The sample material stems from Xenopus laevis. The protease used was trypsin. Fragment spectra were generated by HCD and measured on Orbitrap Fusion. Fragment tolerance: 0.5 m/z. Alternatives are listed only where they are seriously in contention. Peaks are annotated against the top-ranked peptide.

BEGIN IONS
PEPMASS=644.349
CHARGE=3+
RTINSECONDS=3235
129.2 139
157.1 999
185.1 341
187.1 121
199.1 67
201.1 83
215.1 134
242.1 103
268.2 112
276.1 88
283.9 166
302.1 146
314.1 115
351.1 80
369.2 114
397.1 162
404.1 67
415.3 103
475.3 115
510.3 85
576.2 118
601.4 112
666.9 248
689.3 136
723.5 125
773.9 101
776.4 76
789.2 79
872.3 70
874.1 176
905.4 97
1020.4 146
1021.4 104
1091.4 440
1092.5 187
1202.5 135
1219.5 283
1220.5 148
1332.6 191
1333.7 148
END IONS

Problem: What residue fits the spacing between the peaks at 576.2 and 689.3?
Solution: Measured gap 113.1 versus residue mass 113.1: a match to leucine or isoleucine (L/I).

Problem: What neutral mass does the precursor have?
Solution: Taking the proton mass 1.00728 off the m/z and then multiplying by 3 gives 1930.025 Da.

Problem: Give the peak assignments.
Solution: y2 +EK = 276.1, y3 +K = 404.1, y4 +A = 475.3, y5 +T = 576.2, y6 +L = 689.3, y7 +S = 776.4, y8 +E = 905.4, y9 +D = 1020.4, y10 +A = 1091.4, y11 +Q = 1219.5, y12 +L = 1332.6, y12++ = 666.9, y13++ +I = 723.5, y14++ +T = 773.9, y16++ +EA = 874.1, b2 +AI = 185.1, b3 +E = 314.1, y11-NH3 = 1202.5, y11-H2O++ = 601.4, a2 = 157.1, y9 isotope = 1021.4, y10 isotope = 1092.5, y11 isotope = 1220.5, y12 isotope = 1333.7

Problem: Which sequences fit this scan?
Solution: AIEATILQADESLTAKEK - confident

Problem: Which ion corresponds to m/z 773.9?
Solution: For m/z 773.9, the assignment is y14++: the last 14 residues (TILQADESLTAKEK), charge 2+.

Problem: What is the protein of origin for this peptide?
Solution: Gbp2 protein (gbp1.L, Q6GN80), residues 471 to 488 (not unique: other genes encoding it, 4).